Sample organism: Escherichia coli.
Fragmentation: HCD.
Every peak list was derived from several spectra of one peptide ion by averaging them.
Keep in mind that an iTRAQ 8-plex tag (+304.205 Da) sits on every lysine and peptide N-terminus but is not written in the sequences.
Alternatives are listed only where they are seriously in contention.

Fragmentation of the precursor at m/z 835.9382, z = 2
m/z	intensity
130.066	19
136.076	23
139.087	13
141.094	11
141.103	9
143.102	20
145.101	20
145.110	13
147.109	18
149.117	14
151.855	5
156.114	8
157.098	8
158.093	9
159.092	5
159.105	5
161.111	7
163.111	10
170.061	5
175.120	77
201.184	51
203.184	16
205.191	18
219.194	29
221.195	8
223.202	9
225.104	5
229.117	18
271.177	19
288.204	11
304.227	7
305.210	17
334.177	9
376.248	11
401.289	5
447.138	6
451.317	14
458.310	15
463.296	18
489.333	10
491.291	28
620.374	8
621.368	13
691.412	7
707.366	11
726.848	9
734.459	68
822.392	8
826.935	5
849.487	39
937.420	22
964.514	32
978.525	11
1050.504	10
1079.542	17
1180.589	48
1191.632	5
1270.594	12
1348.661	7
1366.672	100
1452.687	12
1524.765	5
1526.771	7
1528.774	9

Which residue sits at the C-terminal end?
It is arginine (R).

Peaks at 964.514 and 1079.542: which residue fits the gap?
Subtraction gives 115.028, which matches the residue mass of aspartate (D) (115.027).

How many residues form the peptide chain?
11 residues in total.

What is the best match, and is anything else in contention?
{"WTDDDLYGIIR": "near certain, 99%"}

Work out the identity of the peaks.
136.076 (immonium Y); 158.093 (y1-NH3); 159.092 (immonium W); 175.120 (y1); 229.117 (DL internal); 271.177 (y2-NH3); 288.204 (y2); 305.210 (cleaved tag); 334.177 (LYG internal); 401.289 (y3); 447.138 (TDDD internal); 458.310 (y4); 463.296 (a1); 491.291 (b1); 621.368 (y5); 707.366 (b3); 734.459 (y6); 822.392 (b4); 826.935 (prec-H2O++); 849.487 (y7); 937.420 (b5); 964.514 (y8); 1050.504 (b6); 1079.542 (y9); 1180.589 (y10); 1270.594 (b8)

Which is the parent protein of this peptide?
Isoleucine--tRNA ligase (ileS, P00956), residues 32 to 42.

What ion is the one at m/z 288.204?
What appears at m/z 288.204 is y2, namely the last 2 residues (IR), charge 1+.

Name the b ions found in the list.
b1, b3, b4, b5, b6 and b8.

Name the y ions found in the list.
y1, y2, y3, y4, y5, y6, y7, y8, y9 and y10.